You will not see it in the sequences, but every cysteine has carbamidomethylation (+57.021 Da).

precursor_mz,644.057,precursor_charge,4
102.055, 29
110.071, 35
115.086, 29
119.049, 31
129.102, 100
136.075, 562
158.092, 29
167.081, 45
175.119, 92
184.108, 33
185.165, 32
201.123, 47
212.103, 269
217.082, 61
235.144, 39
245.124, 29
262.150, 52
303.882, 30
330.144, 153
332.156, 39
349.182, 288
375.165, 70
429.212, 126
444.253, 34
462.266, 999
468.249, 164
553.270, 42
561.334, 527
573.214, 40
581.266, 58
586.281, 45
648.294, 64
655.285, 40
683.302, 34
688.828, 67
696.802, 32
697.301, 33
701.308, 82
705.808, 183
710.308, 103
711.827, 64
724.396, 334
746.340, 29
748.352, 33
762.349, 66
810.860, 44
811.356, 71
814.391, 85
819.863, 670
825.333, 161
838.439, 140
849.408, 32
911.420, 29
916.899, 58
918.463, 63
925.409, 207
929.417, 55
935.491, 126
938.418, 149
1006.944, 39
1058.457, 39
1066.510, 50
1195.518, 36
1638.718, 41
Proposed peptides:
#1 TDLNHEN(+0.98)LKGGDDLDPNYVLSSR | 0.98
PTMs: deamidation on N7
Share of listed intensity explained: 83%
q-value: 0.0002
Taxon: Homo sapiens
Measured neutral mass: 2572.199 Da
Stretches of unproven order: T1-D2, L3-H5, G10-D12
Fragment assignments: {"175.119": "y1", "262.150": "y2", "349.182": "y3", "462.266": "y4", "561.334": "y5", "724.396": "y6", "838.439": "y7", "935.491": "y8", "468.249": "y8^2", "217.082": "b2", "581.266": "b5", "710.308": "b6", "825.333": "b7", "938.418": "b8", "1066.510": "b9", "648.294": "b12^2", "705.808": "b13^2", "762.349": "b14^2", "1638.718": "b15", "819.863": "b15^2", "925.409": "b17^2", "1006.944": "b18^2", "158.092": "y1-NH3", "245.124": "y2-NH3", "332.156": "y3-NH3", "444.253": "y4-H2O", "918.463": "y8-NH3", "553.270": "b10-H2O^2", "696.802": "b13-H2O^2", "697.301": "b13-NH3^2", "810.860": "b15-H2O^2", "811.356": "b15-NH3^2", "916.899": "b17-NH3^2", "184.108": "int. PN-CO", "201.123": "int. LS", "212.103": "int. PN", "375.165": "int. PNY", "102.055": "immonium E", "110.071": "immonium H", "136.075": "immonium Y"}

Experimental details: Source organism: Homo sapiens. Digestion was done with trypsin. Spectra from Q Exactive, fragmentation method HCD.